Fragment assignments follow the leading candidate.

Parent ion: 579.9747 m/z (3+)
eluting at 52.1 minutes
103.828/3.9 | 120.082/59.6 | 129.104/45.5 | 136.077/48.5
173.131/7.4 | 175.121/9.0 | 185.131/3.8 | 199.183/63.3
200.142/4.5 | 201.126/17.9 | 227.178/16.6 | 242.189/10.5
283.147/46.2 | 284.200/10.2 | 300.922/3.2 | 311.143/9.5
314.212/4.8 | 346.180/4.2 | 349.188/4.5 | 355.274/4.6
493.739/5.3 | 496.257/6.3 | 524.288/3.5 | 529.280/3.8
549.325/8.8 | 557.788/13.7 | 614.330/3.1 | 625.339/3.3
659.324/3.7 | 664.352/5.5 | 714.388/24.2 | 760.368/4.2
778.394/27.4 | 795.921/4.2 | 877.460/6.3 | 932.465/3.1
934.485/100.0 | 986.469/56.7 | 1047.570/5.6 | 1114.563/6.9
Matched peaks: y1 +R = 175.121, y3 +SS = 349.188, y4 +F = 496.257, y5 +Y = 659.324, y6 +T = 760.368, y8 +PE = 986.469, y8++ = 493.739, y9 +K = 1114.563, y9++ = 557.788, y10++ +I = 614.330, y12++ +SL = 714.388, y13++ +Y = 795.921, b2 +FY = 311.143, a2 = 283.147, int(SL-CO) = 173.131, int(SL) = 201.126, int(IK) = 242.189, int(SLI) = 314.212, int(LIK) = 355.274, Imm-F = 120.082, Imm-Y = 136.077
Top hit: FYSLIKPETYFSSR, very strong, 99%
Modifications: none
Theoretical neutral mass: 1736.8774 Da
Explained intensity: 52%
Bond coverage: 10 of 13
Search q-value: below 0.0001
Probably mixed in: LIGVNDNFLR/2 at m/z 580.83, with b2 = 227.178, b3 = 284.200, y4 = 549.325, y5 = 664.352, y6 = 778.394, y7 = 877.460, y8 = 934.485, y9 = 1047.570

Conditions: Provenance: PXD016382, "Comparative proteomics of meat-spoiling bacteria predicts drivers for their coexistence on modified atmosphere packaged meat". Sample conditions: material: bacterial cells; medium: meat simulation medium; time: exponential growth phase. For digestion, trypsin was used. The mass spectrometer used was Q Exactive HF-X, with HCD as the fragmentation method.